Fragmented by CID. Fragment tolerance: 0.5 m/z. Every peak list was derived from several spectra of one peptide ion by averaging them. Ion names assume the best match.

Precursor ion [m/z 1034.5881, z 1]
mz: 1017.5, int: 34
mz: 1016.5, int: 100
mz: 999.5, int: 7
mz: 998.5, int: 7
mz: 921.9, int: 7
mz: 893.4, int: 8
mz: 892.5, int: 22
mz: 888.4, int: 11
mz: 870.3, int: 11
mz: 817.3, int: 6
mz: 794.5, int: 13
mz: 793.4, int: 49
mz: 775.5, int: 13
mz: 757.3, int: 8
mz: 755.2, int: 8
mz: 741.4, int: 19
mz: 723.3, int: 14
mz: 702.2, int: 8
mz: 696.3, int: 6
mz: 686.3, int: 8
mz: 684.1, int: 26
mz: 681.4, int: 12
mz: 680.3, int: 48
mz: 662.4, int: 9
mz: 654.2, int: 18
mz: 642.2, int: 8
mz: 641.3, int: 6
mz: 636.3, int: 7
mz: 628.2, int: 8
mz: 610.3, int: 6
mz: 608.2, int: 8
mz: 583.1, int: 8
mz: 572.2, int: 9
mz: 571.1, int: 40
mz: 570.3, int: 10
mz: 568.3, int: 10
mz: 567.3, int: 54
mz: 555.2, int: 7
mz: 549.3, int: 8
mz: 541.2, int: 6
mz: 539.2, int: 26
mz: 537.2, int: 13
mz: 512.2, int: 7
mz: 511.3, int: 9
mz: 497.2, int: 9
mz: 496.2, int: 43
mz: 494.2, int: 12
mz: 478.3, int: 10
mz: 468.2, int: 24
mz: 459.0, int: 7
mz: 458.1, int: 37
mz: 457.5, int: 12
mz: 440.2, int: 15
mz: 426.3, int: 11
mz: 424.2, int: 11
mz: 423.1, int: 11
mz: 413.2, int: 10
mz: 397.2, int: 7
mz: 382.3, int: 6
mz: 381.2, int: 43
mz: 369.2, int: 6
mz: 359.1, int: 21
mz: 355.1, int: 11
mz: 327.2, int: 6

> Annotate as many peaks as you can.
381.2,y3 +SFK
496.2,y4 +D
567.3,y5 +A
680.3,y6 +L
793.4,y7 +L
892.5,y8 +V
355.1,b4
468.2,b5 +L
741.4,b8 +ADS
888.4,b9 +F
662.4,y6-H2O
636.3,b7-H2O
723.3,b8-H2O
440.2,a5
511.3,a6
1016.5,precursor-H2O
382.3,y3 iso1
497.2,y4 iso1
568.3,y5 iso1
681.4,y6 iso1
794.5,y7 iso1
893.4,y8 iso1

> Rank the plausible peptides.
AAVLLADSFK [confident, 99%]

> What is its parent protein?
Phosphoheptose isomerase (gmhA, P63224), residues 33 to 42.

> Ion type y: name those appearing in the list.
y3, y4, y5, y6, y7 and y8.

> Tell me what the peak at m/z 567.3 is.
m/z 567.3 is assigned as y5, that is, the last 5 residues (ADSFK), charge 1+.